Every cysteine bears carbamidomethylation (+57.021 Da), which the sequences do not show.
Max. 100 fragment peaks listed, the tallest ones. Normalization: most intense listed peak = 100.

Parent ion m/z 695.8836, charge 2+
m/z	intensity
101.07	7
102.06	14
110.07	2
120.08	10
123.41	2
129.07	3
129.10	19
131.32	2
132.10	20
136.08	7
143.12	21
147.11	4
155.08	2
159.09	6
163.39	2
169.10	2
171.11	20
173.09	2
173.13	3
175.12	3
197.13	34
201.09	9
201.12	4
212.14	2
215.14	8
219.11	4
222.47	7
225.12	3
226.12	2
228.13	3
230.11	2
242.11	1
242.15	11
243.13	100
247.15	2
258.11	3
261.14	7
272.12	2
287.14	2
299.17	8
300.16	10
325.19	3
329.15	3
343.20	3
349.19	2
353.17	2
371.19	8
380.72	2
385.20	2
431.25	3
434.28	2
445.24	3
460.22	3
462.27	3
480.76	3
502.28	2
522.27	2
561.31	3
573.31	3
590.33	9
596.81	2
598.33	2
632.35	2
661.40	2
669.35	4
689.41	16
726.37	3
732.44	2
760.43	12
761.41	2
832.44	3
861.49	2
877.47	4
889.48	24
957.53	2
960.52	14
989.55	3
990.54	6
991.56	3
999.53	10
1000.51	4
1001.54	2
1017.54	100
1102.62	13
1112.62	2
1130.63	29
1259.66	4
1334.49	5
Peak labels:
* 132.10 = y1 +L
* 261.14 = y2 +E
* 431.25 = y4 +GL
* 502.28 = y5 +A
* 349.19 = b3 +KYG
* 462.27 = b4 +L
* 590.33 = b5 +Q
* 689.41 = b6 +V
* 760.43 = b7 +A
* 380.72 = b7^2+
* 889.48 = b8 +E
* 445.24 = b8^2+
* 960.52 = b9 +A
* 480.76 = b9^2+
* 1017.54 = b10 +G
* 1130.63 = b11 +L
* 1259.66 = b12 +E
* 243.13 = y2-H2O
* 573.31 = b5-NH3
* 999.53 = b10-H2O
* 1000.51 = b10-NH3
* 1112.62 = b11-H2O
* 434.28 = a4
* 732.44 = a7
* 989.55 = a10
* 1102.62 = a11
* 129.07 = internal AG
* 143.12 = internal GL-CO
* 171.11 = internal GL
* 173.09 = internal AE-CO
* 201.09 = internal AE
* 228.13 = internal QV
* 242.15 = internal LQ
* 258.11 = internal EAG
* 272.12 = internal AEA
* 299.17 = internal GLQ
* 300.16 = internal VAE
* 329.15 = internal AEAG
* 371.19 = internal VAEA
* 101.07 = imm. Q
* 102.06 = imm. E
* 136.08 = imm. Y
Candidate sequences:
* KYGLQVAEAGLEL (0.99)
Formula: C63H103N15O20 | Calculated monoisotopic mass: 1389.7504 Da | Mass error: +1.6 ppm | Backbone bonds with an ion: 10 of 12 | Order not shown by the fragments: K1-G3

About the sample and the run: This one is from Verticillium dahliae JR2. The sample: strain: JR2; material: mycelium; medium: potato dextrose medium; time: 72 h growth; extract: GFP-Trap affinity pull-down. Proteins were subjected to digestion with trypsin. The mass spectrometer was Q Exactive HF. These are deconvoluted peaks, so an ion of higher charge, the precursor included, can appear at its 1+ m/z.